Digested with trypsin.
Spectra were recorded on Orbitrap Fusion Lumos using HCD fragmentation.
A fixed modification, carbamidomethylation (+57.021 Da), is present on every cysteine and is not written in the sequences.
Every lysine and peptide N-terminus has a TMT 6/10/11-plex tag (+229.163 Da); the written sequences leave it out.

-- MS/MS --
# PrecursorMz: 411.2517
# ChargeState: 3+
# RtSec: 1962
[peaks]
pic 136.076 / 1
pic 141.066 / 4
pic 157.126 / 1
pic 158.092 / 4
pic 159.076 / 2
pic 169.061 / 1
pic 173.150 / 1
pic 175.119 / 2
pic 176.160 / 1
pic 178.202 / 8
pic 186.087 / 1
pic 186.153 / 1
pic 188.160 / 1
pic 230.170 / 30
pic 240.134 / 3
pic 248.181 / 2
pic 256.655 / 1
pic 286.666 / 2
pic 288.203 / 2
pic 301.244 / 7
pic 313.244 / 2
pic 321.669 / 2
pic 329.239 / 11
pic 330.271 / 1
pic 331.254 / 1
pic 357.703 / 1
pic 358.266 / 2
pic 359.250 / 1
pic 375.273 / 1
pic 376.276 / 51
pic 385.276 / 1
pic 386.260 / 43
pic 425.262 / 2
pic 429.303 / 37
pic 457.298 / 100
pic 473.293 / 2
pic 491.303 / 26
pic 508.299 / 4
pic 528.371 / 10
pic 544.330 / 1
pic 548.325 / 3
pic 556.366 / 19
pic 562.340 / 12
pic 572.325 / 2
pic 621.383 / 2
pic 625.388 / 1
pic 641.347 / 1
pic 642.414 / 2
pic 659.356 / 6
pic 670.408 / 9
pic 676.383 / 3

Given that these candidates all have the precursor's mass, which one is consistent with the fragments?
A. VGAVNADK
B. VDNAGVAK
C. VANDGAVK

It is A, VGAVNADK.

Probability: 99%
Fragment ions: [(158.092, "int NA-CO"), (186.087, "int NA"), (230.170, "intact tag"), (301.244, "a1"), (329.239, "b1"), (358.266, "a2"), (359.250, "y1-NH3"), (376.276, "y1"), (386.260, "b2"), (429.303, "a3"), (457.298, "b3"), (473.293, "y2-H2O"), (491.303, "y2"), (528.371, "a4"), (544.330, "y3-H2O"), (556.366, "b4"), (562.340, "y3"), (642.414, "a5"), (659.356, "y4-NH3"), (670.408, "b5"), (676.383, "y4")]